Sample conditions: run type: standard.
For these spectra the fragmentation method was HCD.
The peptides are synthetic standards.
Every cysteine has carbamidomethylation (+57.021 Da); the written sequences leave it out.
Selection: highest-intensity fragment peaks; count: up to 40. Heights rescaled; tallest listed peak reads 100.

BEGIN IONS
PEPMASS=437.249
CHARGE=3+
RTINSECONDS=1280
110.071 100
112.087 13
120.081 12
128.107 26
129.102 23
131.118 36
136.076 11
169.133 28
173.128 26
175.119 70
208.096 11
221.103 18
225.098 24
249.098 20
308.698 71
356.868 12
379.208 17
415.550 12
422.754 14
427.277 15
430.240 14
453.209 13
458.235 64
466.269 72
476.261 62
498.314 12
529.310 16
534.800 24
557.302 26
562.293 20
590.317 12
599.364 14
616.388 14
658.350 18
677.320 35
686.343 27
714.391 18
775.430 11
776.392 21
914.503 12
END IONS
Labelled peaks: 175.119 -> y1 +R, 616.388 -> y5, 308.698 -> y5(2+), 422.754 -> y7(2+) +LD, 466.269 -> y8(2+) +S, 534.800 -> y9(2+) +H, 356.868 -> y9(3+), 379.208 -> b3 +LQH, 427.277 -> y3-17, 498.314 -> y4-17, 599.364 -> y5-17, 714.391 -> y6-17, 914.503 -> y8-17, 590.317 -> y10-17(2+), 562.293 -> b5-17, 677.320 -> b6-17, 225.098 -> internal HS, 453.209 -> internal HSLD, 110.071 -> imm(H), 112.087 -> imm(R-17)
Leading candidate: LQHSLDTALRR [firm, 99%]
Mods: none | Measured neutral mass: 1308.725 Da